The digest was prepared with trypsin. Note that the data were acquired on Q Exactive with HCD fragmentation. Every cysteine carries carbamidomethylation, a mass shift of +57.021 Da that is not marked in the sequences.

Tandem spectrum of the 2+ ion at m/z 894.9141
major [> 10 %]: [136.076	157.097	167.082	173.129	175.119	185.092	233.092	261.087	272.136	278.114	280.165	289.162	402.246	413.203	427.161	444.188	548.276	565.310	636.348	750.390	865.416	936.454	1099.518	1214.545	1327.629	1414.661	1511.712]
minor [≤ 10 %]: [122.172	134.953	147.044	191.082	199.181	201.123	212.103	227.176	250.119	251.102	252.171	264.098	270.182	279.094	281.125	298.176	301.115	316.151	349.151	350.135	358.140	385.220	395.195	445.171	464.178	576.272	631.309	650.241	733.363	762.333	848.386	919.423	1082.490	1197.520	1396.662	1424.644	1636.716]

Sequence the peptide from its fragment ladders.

The precursor has m/z 894.9141 and charge 2+, which gives a neutral mass of 1787.814 Da.

Series: y; read from: C-terminus; start: water plus a proton (19.018):
y1 175.119: +156.101 = R
y2 289.162: +114.043 = N
y3 402.246: +113.084 = L/I
y4 565.310: +163.064 = Y
y5 636.348: +71.038 = A
y6 750.390: +114.042 = N
y7 865.416: +115.026 = D
y8 936.454: +71.038 = A
y9 1099.518: +163.064 = Y
y10 1214.545: +115.027 = D
y11 1327.629: +113.084 = L/I
y12 1414.661: +87.032 = S
y13 1511.712: +97.051 = P
Spacing between the final y ion and MH+: 277.11 = a gap consistent with N + Y

From these steps alone: [277.11 Da]PSLDYADNAYLNR. I and L are not distinguished.

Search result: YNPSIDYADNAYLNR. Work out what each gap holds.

- YN: calculated 277.106, observed 277.11
Total: 1787.811 Da calculated, 1787.814 Da from the precursor.

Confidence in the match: secure
Identified fragments:
m/z 175.119: y1 +R
m/z 289.162: y2 +N
m/z 402.246: y3 +L
m/z 565.310: y4 +Y
m/z 636.348: y5 +A
m/z 750.390: y6 +N
m/z 865.416: y7 +D
m/z 936.454: y8 +A
m/z 1099.518: y9 +Y
m/z 1214.545: y10 +D
m/z 1327.629: y11 +I
m/z 1414.661: y12 +S
m/z 1511.712: y13 +P
m/z 278.114: b2 +YN
m/z 272.136: y2-NH3
m/z 385.220: y3-NH3
m/z 733.363: y6-NH3
m/z 848.386: y7-NH3
m/z 919.423: y8-NH3
m/z 1082.490: y9-NH3
m/z 1197.520: y10-NH3
m/z 1396.662: y12-H2O
m/z 261.087: b2-NH3
m/z 358.140: b3-NH3
m/z 444.188: b4-H2O
m/z 445.171: b4-NH3
m/z 250.119: a2
m/z 157.097: int. PS-CO
m/z 167.082: int. PS-H2O
m/z 173.129: int. SI-CO
m/z 185.092: int. PS
m/z 201.123: int. SI
m/z 212.103: int. NP
m/z 280.165: int. PSI-H2O
m/z 298.176: int. PSI
m/z 301.115: int. ADN
m/z 316.151: int. SID
m/z 349.151: int. NAY
m/z 350.135: int. DYA
m/z 413.203: int. PSID
m/z 464.178: int. YADN
m/z 136.076: immonium Y